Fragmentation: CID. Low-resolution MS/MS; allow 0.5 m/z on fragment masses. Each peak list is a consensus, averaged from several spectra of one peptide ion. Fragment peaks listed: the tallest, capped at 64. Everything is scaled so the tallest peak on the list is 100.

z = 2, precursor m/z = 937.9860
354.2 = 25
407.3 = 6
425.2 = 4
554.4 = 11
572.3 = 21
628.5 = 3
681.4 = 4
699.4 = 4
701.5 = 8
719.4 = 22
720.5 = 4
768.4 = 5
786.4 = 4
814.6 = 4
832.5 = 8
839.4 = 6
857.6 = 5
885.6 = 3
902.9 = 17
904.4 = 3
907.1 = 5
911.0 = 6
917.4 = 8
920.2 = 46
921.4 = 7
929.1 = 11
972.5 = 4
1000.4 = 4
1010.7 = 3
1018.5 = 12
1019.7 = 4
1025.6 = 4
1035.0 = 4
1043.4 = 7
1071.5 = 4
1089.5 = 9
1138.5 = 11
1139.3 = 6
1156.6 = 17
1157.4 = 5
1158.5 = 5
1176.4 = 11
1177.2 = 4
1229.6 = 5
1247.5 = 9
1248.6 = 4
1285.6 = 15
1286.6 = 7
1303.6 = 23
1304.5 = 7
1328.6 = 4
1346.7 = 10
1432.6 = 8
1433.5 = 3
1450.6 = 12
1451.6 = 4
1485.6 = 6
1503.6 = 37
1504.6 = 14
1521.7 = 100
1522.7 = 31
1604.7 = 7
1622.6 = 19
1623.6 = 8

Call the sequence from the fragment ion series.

The neutral mass of the precursor (m/z 937.9860, 2+) is 1873.957 Da.

Series: y; read from: C-terminus; start: water plus a proton (19.018):
y? 354.2: +335.2 = residues not identified by this step
y? 425.2: +71.0 = A
y? 572.3: +147.1 = F
y? 719.4: +147.1 = F
y? 832.5: +113.1 = L/I
y? 1018.5: +186.0 = tentatively W, or A + D, or E + G, or S + V, order unknown
y? 1089.5: +71.0 = A
y? 1176.4: +86.9 = S
y? 1247.5: +71.1 = A
y? 1346.7: +99.2 = V
From: last y ion; to: whole peptide (MH+); difference: 528.3 = residues not identified by this step

In the b series, reading runs from the N-terminus and begins at a proton (1.007):
b? 628.5: +627.5 = residues not identified by this step
b? 699.4: +70.9 = A
b? 786.4: +87.0 = S
b? 857.6: +71.2 = A
b? 972.5: +114.9 = D
b? 1043.4: +70.9 = A
b? 1156.6: +113.2 = L/I
b? 1303.6: +147.0 = F
b? 1450.6: +147.0 = F
b? 1521.7: +71.1 = A
b? 1622.6: +100.9 = T
Remainder from the last b ion to MH+ minus water: 234.4 = residues not identified by this step

Putting the steps together: (528.3 Da)VASADALFFAT(234.4 Da). This is not a full sequence. I and L are not distinguished.

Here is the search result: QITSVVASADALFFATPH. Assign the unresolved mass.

QITSV accounts for the 528.3 gap (calc. 528.291).
PH accounts for the 234.4 gap (calc. 234.112).
Its calculated mass is 1873.957 Da, and the precursor gives 1873.957.

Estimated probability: 0.99
Fragment annotation: 354.2: y3, 407.3: y4-H2O, 425.2: y4, 572.3: y5, 628.5: b6, 681.4: b7-H2O, 699.4: b7, 719.4: y6, 720.5: y6 iso1, 768.4: b8-H2O, 786.4: b8, 832.5: y7, 839.4: b9-H2O, 857.6: b9, 929.1: precursor-H2O++, 972.5: b10, 1000.4: y9-H2O, 1018.5: y9, 1025.6: b11-H2O, 1043.4: b11, 1071.5: y10-H2O, 1089.5: y10, 1138.5: b12-H2O, 1139.3: b12-H2O iso1, 1156.6: b12, 1157.4: b12 iso1, 1158.5: y11-H2O, 1176.4: y11, 1229.6: y12-H2O, 1247.5: y12, 1248.6: y12 iso1, 1285.6: b13-H2O, 1303.6: b13, 1304.5: b13 iso1, 1328.6: y13-H2O, 1346.7: y13, 1432.6: b14-H2O, 1433.5: b14-H2O iso1, 1450.6: b14, 1451.6: b14 iso1, 1503.6: b15-H2O, 1504.6: b15-H2O iso1, 1521.7: b15, 1522.7: b15 iso1, 1604.7: b16-H2O, 1622.6: b16, 1623.6: b16 iso1